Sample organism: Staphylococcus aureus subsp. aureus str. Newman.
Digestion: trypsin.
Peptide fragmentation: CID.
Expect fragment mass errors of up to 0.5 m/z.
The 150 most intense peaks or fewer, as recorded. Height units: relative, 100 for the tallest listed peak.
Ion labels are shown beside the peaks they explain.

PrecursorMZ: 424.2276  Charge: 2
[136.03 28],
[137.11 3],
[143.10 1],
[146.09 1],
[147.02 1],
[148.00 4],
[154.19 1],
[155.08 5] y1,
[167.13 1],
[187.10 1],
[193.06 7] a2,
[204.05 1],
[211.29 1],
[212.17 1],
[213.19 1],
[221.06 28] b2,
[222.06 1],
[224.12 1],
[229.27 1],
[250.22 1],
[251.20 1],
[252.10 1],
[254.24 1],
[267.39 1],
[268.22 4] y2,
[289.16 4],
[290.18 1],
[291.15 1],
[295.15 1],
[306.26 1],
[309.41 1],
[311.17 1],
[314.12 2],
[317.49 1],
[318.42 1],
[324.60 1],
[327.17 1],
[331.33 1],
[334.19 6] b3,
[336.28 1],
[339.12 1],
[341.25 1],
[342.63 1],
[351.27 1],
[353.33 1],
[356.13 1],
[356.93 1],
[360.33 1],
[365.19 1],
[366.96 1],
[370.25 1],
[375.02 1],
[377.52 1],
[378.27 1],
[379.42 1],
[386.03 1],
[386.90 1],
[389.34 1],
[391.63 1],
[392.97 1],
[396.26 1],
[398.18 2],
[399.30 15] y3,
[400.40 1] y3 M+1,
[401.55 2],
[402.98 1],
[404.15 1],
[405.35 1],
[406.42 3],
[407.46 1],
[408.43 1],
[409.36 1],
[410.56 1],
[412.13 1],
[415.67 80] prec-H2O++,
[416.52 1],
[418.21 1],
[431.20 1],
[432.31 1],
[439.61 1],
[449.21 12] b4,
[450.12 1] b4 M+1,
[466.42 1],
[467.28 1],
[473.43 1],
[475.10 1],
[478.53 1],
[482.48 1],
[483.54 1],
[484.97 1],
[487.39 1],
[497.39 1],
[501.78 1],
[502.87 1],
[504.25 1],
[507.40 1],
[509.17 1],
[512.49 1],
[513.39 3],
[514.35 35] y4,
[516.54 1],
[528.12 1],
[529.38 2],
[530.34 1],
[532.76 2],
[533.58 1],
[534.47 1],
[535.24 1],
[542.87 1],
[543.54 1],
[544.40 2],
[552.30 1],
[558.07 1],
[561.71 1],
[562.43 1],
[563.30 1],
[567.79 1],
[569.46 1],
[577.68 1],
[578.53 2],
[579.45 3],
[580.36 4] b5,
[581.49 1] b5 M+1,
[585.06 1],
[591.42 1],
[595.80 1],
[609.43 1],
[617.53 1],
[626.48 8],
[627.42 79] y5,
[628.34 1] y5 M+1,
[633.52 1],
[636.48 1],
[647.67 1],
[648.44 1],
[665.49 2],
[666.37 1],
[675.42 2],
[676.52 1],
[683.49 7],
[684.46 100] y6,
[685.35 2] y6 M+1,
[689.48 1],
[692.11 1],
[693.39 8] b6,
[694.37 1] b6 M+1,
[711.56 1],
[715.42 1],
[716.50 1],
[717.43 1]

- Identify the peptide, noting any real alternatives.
  YGLDMLK(+8.01) (high)

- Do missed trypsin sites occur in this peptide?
  The peptide contains none.

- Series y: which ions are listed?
  y1, y2, y3, y4, y5 and y6.